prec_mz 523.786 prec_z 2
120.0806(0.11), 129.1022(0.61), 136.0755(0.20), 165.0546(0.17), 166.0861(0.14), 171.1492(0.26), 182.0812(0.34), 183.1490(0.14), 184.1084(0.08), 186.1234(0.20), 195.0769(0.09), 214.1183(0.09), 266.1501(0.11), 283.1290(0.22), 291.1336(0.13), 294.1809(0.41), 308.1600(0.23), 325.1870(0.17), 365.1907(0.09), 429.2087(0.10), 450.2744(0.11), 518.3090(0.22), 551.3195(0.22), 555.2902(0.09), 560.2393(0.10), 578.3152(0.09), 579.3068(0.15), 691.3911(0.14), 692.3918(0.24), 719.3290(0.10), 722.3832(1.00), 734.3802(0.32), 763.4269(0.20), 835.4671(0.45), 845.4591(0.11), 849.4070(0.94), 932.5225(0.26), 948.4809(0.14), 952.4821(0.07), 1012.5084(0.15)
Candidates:
#1 NPIGNTGVKF - almost certain, 99%
Intensity explained: 36%; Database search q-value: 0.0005; From protein: NACHT, LRR and PYD domains-containing protein 2 (NLRP2, Q9NX02); Taxon: Homo sapiens; Order taken from the database: G4-N5, G7-V8
Marked peaks: 120.0806 immonium F, 166.0861 y1, 184.1084 a2, 195.0769 b2-17, 294.1809 y2, 308.1600 b3-17, 325.1870 b3, 450.2744 y4, 551.3195 y5, 722.3832 y7, 835.4671 y8, 932.5225 y9

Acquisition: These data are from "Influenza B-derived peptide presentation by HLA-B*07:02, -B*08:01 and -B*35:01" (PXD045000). Species of origin: Homo sapiens. Sample details: strain: C1R.B*35:01; material: B-lymphoblastoid cells; genotype: transfected with HLA-B*35:01; treatment: uninfected; extract: HLA class I peptides immunopurified with W6/32 antibody; fraction: pool 7. Sample preparation did not include digestion with a protease. Spectra from Q Exactive.